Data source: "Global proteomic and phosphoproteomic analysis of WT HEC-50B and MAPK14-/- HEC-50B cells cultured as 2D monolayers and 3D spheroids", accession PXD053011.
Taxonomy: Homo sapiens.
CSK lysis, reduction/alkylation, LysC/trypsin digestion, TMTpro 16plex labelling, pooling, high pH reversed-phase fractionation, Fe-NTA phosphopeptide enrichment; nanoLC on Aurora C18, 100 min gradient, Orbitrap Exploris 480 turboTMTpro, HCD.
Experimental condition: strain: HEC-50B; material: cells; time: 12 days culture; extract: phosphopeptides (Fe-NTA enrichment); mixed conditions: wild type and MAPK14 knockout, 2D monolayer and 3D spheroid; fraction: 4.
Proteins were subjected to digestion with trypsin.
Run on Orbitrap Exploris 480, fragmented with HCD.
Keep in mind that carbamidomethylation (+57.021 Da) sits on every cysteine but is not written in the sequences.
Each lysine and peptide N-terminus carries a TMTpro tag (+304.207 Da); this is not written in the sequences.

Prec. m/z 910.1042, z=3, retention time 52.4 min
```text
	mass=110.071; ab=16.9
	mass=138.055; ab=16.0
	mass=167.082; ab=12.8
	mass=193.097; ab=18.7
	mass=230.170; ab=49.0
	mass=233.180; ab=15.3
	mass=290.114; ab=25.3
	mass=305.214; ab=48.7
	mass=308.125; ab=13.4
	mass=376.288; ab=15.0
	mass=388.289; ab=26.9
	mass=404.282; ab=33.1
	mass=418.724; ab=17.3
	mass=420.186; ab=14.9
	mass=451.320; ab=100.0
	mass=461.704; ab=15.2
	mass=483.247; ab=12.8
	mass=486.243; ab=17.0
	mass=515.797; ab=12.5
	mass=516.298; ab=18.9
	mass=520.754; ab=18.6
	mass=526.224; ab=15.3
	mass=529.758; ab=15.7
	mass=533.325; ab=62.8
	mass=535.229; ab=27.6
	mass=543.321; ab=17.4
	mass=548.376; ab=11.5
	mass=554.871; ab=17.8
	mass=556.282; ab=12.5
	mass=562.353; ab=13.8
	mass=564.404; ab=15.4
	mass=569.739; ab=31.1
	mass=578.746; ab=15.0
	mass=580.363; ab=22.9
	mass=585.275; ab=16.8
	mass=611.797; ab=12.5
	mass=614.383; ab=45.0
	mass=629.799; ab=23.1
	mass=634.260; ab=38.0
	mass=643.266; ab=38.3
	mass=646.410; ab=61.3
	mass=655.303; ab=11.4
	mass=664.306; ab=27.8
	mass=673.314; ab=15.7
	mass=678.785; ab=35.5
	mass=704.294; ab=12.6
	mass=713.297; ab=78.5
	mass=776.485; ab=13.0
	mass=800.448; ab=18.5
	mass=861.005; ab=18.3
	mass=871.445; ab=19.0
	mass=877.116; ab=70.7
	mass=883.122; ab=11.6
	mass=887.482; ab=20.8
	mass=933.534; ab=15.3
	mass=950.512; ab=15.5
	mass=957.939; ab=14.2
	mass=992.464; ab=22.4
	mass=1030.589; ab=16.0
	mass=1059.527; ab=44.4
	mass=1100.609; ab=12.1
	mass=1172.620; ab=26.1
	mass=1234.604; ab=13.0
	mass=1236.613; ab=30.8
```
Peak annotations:
m/z 451.320: y1+ +K
m/z 614.383: y2+ +Y
m/z 800.448: y4+ +GE
m/z 887.482: y5+ +S
m/z 1059.527: y7+ +GD
m/z 1172.620: y8+ +L
m/z 543.321: b2+ +TH
m/z 420.186: b4++ +T(+79.97)D
m/z 535.229: b6++ +TE
m/z 578.746: b7++ +S
m/z 643.266: b8++ +E
m/z 678.785: b9++ +A
m/z 461.704: b5-H2O++
m/z 486.243: b6-H3PO4++
m/z 526.224: b6-H2O++
m/z 529.758: b7-H3PO4++
m/z 569.739: b7-H2O++
m/z 634.260: b8-H2O++
m/z 629.799: b9-H3PO4++
m/z 673.314: b10-H3PO4++
m/z 713.297: b10-H2O++
m/z 110.071: imm(H)
m/z 305.214: tag ion
Top candidate: THT(+79.97)DTESEASILGDSGEYK
Posterior probability: 0.75
Lower-ranked matches: THTDT(+79.97)ESEASILGDSGEYK - 0.15; T(+79.97)HTDTESEASILGDSGEYK - 0.10
From protein: Peptidyl-tRNA hydrolase 2, mitochondrial (PTRH2, Q9Y3E5); Residues: 48-66; Taxon: Homo sapiens